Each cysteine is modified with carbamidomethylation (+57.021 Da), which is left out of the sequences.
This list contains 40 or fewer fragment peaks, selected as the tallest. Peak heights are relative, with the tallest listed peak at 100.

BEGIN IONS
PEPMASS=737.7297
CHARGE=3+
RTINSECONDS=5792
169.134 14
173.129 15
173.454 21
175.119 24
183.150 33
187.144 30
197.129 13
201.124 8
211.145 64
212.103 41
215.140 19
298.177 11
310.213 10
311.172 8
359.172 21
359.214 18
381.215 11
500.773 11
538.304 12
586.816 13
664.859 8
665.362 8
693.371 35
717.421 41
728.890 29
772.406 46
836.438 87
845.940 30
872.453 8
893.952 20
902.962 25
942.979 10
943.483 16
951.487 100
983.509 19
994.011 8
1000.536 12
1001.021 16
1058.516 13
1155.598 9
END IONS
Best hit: LPVPNFSAGGVATPADAALMRR (99%)
Modifications: none
Calculated mass: 2210.1630 Da
Error: +1.9 ppm
Matched intensity: 74%
Bonds covered: 12 of 21
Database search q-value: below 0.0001
Measured neutral mass: 2210.167 Da
Peak identities: 169.134 = internal PV-CO, 175.119 = y1, 183.150 = a2, 197.129 = internal PV, 211.145 = b2, 212.103 = internal PN, 310.213 = b3, 311.172 = internal VPN, 359.172 = internal PNF, 359.214 = y6²⁺, 500.773 = y9²⁺, 586.816 = y11²⁺, 664.859 = y13²⁺, 665.362 = y13²⁺ 13C, 693.371 = y14²⁺, 717.421 = y6, 728.890 = y15²⁺, 772.406 = y16²⁺, 845.940 = y17²⁺, 893.952 = y18-H2O²⁺, 902.962 = y18²⁺, 942.979 = y19-NH3²⁺, 943.483 = y19-NH3²⁺ 13C, 951.487 = y19²⁺, 983.509 = y9-NH3, 1000.536 = y9, 1001.021 = y20²⁺, 1155.598 = y11-NH3

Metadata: Taxon: Fusobacterium nucleatum subsp. nucleatum ATCC 23726. Cleaved with trypsin. Mass spectrometer: Orbitrap Fusion. Fragmentation method: HCD.